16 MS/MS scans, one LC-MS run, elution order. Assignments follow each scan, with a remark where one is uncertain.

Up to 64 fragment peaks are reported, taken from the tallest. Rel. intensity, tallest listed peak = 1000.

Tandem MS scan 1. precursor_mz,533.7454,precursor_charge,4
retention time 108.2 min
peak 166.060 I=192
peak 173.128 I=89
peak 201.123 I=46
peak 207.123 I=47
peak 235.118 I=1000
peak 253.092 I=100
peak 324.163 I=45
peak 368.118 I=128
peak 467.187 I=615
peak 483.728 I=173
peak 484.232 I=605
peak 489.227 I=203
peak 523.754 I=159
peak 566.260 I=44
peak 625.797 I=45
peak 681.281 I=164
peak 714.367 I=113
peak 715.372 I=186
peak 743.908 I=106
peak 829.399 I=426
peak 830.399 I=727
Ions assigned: 625.80 is y10 2+, 484.23 is y12 3+ +AE, 253.09 is b2 +HD, 368.12 is b3 +D, 467.19 is b4 +V, 566.26 is b5 +V, 681.28 is b6 +D
Sequence: HDDVVDAEFEEVKDNNKQ isolated at M+1, very likely, 90%
Molecular formula: C89H135N25O36 | Share of listed intensity explained: 33% | Backbone bonds with an ion: 6 of 17 | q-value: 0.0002 | Order taken from the database: H1-D2, A7-E8, F9-Q18

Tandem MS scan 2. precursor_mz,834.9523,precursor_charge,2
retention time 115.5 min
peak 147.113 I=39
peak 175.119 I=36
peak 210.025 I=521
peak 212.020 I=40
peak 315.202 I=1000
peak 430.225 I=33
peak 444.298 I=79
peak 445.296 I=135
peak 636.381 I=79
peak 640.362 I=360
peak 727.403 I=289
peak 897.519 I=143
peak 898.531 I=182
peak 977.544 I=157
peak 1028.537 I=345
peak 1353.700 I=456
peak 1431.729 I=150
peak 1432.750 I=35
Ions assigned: 147.11 is y1 +K, 315.20 is y3 +PA, 430.23 is y4 +D, 640.36 is y6 +PI, 727.40 is y14 2+, 1028.54 is b10, 1353.70 is b13 +PID, 1432.75 is b14-H2O
Sequence: VDDRIGSTAIPIDPAK isolated at M+1, very likely, 90%
Molecular formula: C72H122N20O25 | Share of listed intensity explained: 63% | Backbone bonds with an ion: 5 of 15 | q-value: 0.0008 | Order taken from the database: V1-D2, D3-I10, P11-I12, P14-A15

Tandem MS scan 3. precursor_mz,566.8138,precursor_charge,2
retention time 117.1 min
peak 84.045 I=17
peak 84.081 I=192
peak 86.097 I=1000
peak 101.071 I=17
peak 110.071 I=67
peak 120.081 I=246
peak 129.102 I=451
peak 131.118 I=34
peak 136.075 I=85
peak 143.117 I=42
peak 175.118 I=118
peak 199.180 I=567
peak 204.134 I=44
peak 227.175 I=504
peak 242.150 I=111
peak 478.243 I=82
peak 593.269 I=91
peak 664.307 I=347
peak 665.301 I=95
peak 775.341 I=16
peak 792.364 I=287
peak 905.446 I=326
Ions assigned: 175.12 is y1 +R, 478.24 is y4 +TAM, 593.27 is y5 +D, 664.31 is y6 +A, 792.36 is y7 +Q, 905.45 is y8 +L, 227.18 is b2 +LL, 775.34 is y7-NH3, 199.18 is a2, 242.15 is internal LQ, 84.05 is immonium Q-NH3, 86.10 is immonium L/I, 101.07 is immonium Q
Sequence: LLLQADTAMR isolated at M+1, near certain, 99%
Molecular formula: C48H86N14O15S | Share of listed intensity explained: 74% | Backbone bonds with an ion: 6 of 9 | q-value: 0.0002 | Order taken from the database: T7-M9

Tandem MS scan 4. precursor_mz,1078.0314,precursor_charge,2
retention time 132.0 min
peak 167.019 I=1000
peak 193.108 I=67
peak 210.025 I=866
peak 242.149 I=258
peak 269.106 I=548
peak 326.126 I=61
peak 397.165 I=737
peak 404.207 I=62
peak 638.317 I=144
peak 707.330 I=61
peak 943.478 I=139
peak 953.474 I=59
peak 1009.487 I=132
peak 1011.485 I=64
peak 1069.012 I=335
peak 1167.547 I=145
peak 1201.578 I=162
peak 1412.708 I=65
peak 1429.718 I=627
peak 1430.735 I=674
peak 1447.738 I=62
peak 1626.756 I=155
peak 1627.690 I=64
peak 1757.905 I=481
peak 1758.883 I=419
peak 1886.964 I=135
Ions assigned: 404.21 is y4, 638.32 is y6 +SF, 1201.58 is y12, 1447.74 is y14 +FV, 1757.91 is y17 +PNV, 943.48 is y19 2+ +GA, 269.11 is b2 +HM, 326.13 is b3 +G, 397.17 is b4 +A, 707.33 is b7 +PNV, 953.47 is b9 +FV, 1429.72 is y14-H2O, 1069.01 is parent-NH3 2+
Sequence: HMGAPNVFVAHQGGISFGAEK isolated at M+1, very likely, 90%
Molecular formula: C96H144N28O27S | Share of listed intensity explained: 46% | Backbone bonds with an ion: 7 of 20 | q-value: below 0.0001 | Order taken from the database: H1-M2, P5-V7, F8-V9, A10-I15, S16-F17, G18-K21

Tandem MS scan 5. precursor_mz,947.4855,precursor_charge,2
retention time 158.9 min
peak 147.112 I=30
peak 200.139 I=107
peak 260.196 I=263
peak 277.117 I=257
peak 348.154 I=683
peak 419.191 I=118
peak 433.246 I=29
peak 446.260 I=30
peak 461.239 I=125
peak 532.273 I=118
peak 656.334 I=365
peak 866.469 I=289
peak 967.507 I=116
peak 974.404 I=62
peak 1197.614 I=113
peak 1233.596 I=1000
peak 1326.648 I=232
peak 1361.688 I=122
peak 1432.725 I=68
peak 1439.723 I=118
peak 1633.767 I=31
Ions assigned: 147.11 is y1 +K, 260.20 is y2 +L, 446.26 is y4 +AD, 1233.60 is y11, 1361.69 is y12 +K, 1432.73 is y13 +A, 277.12 is b2 +FE, 348.15 is b3 +A, 461.24 is b4 +L, 532.27 is b5 +A, 1633.77 is b15, 433.25 is a4, 200.14 is internal AK
Sequence: FEALAKPELFEGDADLK isolated at M+1, near certain, 99%
Molecular formula: C87H133N19O28 | Share of listed intensity explained: 67% | Backbone bonds with an ion: 8 of 16 | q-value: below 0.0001 | Order taken from the database: F1-E2, P7-D13, A14-D15

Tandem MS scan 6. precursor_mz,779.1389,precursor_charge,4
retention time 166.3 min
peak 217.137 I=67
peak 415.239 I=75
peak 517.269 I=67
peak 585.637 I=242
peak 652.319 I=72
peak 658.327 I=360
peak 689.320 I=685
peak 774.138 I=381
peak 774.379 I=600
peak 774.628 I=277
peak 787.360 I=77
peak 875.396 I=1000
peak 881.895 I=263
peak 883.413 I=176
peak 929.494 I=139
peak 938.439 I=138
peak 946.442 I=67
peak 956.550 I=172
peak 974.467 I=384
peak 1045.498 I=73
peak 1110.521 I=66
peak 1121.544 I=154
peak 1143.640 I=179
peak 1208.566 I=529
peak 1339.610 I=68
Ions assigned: 517.27 is y4, 689.32 is y6 +GD, 875.40 is y7 +W, 974.47 is y8 +V, 1121.54 is y9 +F, 1208.57 is y10 +S, 1339.61 is y11 +M, 787.36 is y13 2+ +PH, 1110.52 is y19-NH3 2+, 774.14 is parent-NH3 4+
Sequence: QGVLKNPHSFINTTPHMSFVWGDDNIR isolated at M+3, very likely, 85%
Molecular formula: C139H208N40O40S | Share of listed intensity explained: 54% | Backbone bonds with an ion: 8 of 26 | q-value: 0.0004 | Order taken from the database: Q1-T14, P15-H16, G22-D23, D24-R27

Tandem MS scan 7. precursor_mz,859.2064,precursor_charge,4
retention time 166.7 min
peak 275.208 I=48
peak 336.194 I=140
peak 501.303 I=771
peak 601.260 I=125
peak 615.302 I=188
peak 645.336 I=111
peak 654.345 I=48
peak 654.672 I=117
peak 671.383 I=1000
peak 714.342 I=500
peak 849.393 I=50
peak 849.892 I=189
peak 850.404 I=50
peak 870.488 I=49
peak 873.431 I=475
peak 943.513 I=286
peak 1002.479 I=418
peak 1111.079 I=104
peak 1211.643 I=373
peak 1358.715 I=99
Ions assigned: 671.38 is y7, 336.19 is y7 2+, 870.49 is y9 +AQ, 1211.64 is y12 +PLM, 1358.72 is y13 +F, 654.35 is b20 3+, 1111.08 is b22 2+ +IF
Sequence: TVQAAAAKDAKAEDIVSPGHIFPLMAQPGGTLAR isolated at M+2, toss-up, 60%

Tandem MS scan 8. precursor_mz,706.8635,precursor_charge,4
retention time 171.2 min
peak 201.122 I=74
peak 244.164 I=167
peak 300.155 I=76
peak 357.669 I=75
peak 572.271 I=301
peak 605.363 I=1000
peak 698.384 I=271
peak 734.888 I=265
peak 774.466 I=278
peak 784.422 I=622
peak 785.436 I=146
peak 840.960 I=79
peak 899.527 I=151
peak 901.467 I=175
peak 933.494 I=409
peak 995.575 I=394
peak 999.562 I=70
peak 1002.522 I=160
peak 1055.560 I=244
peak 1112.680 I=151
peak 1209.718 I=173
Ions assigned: 734.89 is y13 2+, 784.42 is y14 2+ +V, 840.96 is y15 2+ +I, 933.49 is y17 2+ +NA, 1055.56 is y19 2+ +PF, 300.16 is b6 2+, 357.67 is b7 2+ +D, 572.27 is b11 2+
Sequence: GHGLPHDPFNAIVGPRPIGWISSQDR isolated at M+1, toss-up, 60%

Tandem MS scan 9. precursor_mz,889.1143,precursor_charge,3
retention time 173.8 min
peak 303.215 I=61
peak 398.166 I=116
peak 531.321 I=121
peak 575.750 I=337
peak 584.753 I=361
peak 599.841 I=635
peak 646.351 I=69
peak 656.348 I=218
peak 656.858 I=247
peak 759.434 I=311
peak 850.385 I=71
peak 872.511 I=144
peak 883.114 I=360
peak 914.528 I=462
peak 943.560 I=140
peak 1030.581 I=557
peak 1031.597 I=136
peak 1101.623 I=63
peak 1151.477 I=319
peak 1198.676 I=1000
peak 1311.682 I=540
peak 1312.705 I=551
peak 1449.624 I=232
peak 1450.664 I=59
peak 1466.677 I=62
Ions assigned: 303.22 is y2 +RK, 531.32 is y4 +ID, 646.35 is y5 +D, 759.43 is y6 +L, 872.51 is y7 +I, 943.56 is y8 +A, 1030.58 is y9 +S, 1101.62 is y10 +A, 1198.68 is y11 +P, 599.84 is y11 2+, 1312.71 is y12 +N, 656.86 is y12 2+, 584.75 is b12 2+, 1466.68 is b15 +LAN, 850.39 is b9-NH3, 1151.48 is b12-NH3, 575.75 is b12-H2O 2+, 1449.62 is b15-NH3, 883.11 is parent-NH3 3+
Sequence: QMGATHAAVADDLANPASAILDIDRK isolated at M+1, likely, 80%

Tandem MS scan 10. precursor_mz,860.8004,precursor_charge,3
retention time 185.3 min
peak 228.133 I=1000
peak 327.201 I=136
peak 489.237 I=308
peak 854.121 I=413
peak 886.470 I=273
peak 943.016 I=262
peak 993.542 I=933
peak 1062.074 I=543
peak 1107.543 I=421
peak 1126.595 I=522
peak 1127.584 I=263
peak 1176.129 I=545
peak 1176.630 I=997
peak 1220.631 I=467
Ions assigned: 886.47 is y15 2+, 943.02 is y16 2+ +I, 993.54 is y17 2+ +T, 1062.07 is y18 2+ +H, 1126.60 is y19 2+ +E, 1176.13 is y20 2+ +V, 228.13 is b2 +VQ, 327.20 is b3 +V, 854.12 is parent-H2O 3+, 1176.63 is y20 2+ iso1
Sequence: VQVEHTITEEITGIDIVREQIR isolated at M+2, very likely, 90%
Molecular formula: C111H188N32O38 | Share of listed intensity explained: 79% | Backbone bonds with an ion: 6 of 21 | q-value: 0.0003 | Order taken from the database: V1-Q2, T8-R22

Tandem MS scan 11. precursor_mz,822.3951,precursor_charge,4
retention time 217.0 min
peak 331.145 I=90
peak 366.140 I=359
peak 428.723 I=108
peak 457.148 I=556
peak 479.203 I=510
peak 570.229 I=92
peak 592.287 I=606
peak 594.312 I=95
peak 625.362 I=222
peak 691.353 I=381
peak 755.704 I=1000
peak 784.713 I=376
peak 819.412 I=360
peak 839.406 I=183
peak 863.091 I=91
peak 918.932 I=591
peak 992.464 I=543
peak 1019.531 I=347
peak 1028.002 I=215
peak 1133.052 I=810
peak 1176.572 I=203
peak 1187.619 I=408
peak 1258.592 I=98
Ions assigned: 428.72 is y8 2+, 918.93 is y17 2+, 992.46 is y18 2+ +F, 1133.05 is y21 2+ +PLA, 755.70 is y21 3+, 1176.57 is y22 2+ +S, 784.71 is y22 3+, 839.41 is y8-NH3, 457.15 is b4-H2O, 570.23 is b5-H2O
Sequence: EQC[Carbamidomethyl]GLLAYSPLAFGMLSGKYEN[Deamidated]GARPDNAR, toss-up, 50%

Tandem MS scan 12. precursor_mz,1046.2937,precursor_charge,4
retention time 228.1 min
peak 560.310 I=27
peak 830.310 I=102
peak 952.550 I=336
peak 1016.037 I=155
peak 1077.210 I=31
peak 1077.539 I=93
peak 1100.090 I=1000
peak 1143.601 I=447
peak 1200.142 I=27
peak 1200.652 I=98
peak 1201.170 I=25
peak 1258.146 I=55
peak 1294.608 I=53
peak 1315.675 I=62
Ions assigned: 1016.04 is y18 2+, 1100.09 is y20 2+ +PA, 1143.60 is y21 2+ +S, 1200.14 is y22 2+ +L, 952.55 is b8, 560.31 is b5-H2O, 1200.65 is y22 2+ iso1
Sequence: YTLTVFKVPGETNTDDLSPAPDAWSRPDIPLHALAMLK isolated at M+2, toss-up, 55%

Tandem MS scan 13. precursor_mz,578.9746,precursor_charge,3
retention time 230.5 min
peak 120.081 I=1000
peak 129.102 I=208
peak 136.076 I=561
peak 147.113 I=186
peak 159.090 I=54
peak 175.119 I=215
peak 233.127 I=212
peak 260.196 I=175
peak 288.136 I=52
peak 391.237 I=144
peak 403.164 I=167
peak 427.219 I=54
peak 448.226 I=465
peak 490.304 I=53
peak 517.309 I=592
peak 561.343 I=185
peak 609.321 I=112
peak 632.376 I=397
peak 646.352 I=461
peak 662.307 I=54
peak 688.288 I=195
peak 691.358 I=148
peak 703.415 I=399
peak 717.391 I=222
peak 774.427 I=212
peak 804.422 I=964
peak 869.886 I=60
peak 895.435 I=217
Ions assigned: 147.11 is y1 +K, 260.20 is y2 +L, 391.24 is y3 +M, 490.30 is y4 +V, 561.34 is y5 +A, 632.38 is y6 +A, 703.42 is y7 +A, 427.22 is b4, 129.10 is y1-H2O, 609.32 is b6-H2O, 120.08 is immonium F
Sequence: LPDTISFEQAAAVMLK isolated at M+1, very likely, 85%; alternatively LPESISFEQAAAVMLK isolated at M+1, long shot, 10%
Molecular formula: C78H128N18O24S | Share of listed intensity explained: 38% | Backbone bonds with an ion: 8 of 15 | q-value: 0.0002 | Order taken from the database: L1-T4, I5-Q9

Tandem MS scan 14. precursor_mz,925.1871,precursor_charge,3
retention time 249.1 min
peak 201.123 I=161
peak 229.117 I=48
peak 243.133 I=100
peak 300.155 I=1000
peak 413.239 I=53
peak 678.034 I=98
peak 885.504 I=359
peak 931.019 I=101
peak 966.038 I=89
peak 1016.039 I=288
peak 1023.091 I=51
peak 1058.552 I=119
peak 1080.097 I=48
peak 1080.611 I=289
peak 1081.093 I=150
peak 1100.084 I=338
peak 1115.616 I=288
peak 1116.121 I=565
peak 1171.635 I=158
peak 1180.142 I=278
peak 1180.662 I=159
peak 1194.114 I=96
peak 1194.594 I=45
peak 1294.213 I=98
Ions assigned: 885.50 is y8, 966.04 is y18 2+, 1080.10 is y20 2+ +DL, 1115.62 is y21 2+ +A, 300.16 is b3 +ALD, 413.24 is b4 +L, 1058.55 is b10, 1116.12 is y21 2+ iso1
Sequence: ALDLQADLAFGSLTLDKLPIESAQLK isolated at M+3, likely, 80%; alternatively ALDLQADLSFGALTLDKLPITDAQLK isolated at M+3, long shot, 5%

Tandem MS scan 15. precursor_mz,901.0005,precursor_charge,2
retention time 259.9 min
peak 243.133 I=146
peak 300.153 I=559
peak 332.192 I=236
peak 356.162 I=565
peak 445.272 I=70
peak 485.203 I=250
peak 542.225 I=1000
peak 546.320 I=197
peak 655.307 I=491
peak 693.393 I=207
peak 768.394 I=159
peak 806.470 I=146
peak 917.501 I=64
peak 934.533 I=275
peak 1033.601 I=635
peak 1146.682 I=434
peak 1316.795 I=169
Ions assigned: 332.19 is y3 +NAK, 445.27 is y4 +L, 546.32 is y5 +T, 693.39 is y6 +F, 806.47 is y7 +L, 934.53 is y8 +Q, 1033.60 is y9 +V, 1146.68 is y10 +I, 1316.80 is y12 +GL, 356.16 is b3 +C[Pyro-carbamidomethyl]VL, 485.20 is b4 +E, 542.23 is b5 +G, 655.31 is b6 +L, 768.39 is b7 +I, 917.50 is y8-NH3, 243.13 is internal LE, 300.15 is internal LEG
Sequence: C[Pyro-carbamidomethyl]VLEGLIVQLFTLNAK, likely, 70%

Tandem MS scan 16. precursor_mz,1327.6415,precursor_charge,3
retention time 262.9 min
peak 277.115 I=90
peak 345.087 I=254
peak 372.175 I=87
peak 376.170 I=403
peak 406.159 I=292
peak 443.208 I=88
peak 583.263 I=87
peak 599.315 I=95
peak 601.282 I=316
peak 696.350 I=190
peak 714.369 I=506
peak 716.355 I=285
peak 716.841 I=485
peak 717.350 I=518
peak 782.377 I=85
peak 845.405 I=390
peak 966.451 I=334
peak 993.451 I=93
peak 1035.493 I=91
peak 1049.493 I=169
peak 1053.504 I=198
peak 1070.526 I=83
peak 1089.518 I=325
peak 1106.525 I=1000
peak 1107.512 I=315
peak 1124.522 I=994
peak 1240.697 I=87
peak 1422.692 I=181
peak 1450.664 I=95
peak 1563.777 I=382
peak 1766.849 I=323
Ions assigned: 376.17 is y3 +LED, 1089.52 is y10, 966.45 is b9, 1053.50 is b10 +S, 1124.52 is b11 +A, 1450.66 is b15, 1563.78 is b16 +L, 599.32 is b6-H2O, 1035.49 is b10-H2O, 1106.53 is b11-H2O, 1422.69 is a15, 277.12 is internal FE, 372.18 is internal EEL, 406.16 is internal FEE, 443.21 is internal AEEL
Sequence: IIGMTTYGESAPASALFEEFGFTLENILGTAEELLED isolated at M+2, toss-up, 55%

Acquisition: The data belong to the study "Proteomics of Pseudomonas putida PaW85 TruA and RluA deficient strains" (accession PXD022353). Biological source: Pseudomonas putida KT2440. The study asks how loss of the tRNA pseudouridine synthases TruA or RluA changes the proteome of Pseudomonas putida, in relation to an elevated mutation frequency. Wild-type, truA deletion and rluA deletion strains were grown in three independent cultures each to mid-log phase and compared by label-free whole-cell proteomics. Conditions of this sample: strain: PaW85 (KT2440 isogenic); material: whole cells; genotype: rluA deletion; medium: M9 glucose + casamino acids; time: mid-log phase. Digestion enzyme: trypsin. Mass spectrometer used: LTQ Orbitrap XL.